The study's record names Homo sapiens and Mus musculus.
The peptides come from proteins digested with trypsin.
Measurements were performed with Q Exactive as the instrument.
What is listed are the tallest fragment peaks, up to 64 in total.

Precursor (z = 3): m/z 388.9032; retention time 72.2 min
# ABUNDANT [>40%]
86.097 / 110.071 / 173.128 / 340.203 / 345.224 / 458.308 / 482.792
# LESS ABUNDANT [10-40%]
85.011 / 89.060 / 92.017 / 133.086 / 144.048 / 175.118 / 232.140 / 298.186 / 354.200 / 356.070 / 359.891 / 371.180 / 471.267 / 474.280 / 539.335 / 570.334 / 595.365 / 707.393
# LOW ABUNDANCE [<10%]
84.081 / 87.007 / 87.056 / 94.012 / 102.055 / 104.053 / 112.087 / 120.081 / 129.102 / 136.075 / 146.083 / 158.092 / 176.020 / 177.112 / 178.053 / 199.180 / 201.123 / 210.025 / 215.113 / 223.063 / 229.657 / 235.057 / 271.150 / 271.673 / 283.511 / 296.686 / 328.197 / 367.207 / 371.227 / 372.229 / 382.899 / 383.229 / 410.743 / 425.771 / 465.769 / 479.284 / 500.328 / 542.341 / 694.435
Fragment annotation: 86.097: imm L/I, 87.056: imm N, 110.071: imm H, 112.087: imm R-NH3, 158.092: y1-NH3, 173.128: a2, 175.118: y1, 201.123: b2, 215.113: y2-NH3, 229.657: y4^2+, 232.140: y2, 271.150: NR internal, 298.186: y5^2+, 328.197: y3-NH3, 345.224: y3, 354.200: b6^2+, 359.891: y9^3+, 382.899: parent-H2O^3+, 383.229: parent-NH3^3+, 410.743: b7^2+, 425.771: y7^2+, 458.308: y4, 471.267: b4, 474.280: y8-NH3^2+, 482.792: y8^2+, 539.335: y9^2+, 542.341: a5, 570.334: b5, 595.365: y5, 694.435: y6, 707.393: b6
Shortlist:
- SLNRVHLLGR - 99%
Molecular formula: C50H89N19O13; Calculated mass: 1163.6887 Da; Precursor error: -0.8 ppm; Cleavages seen: 9 of 9; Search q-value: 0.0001; Organism: Homo sapiens; Precursor neutral mass: 1163.688 Da; Order not shown by the fragments: none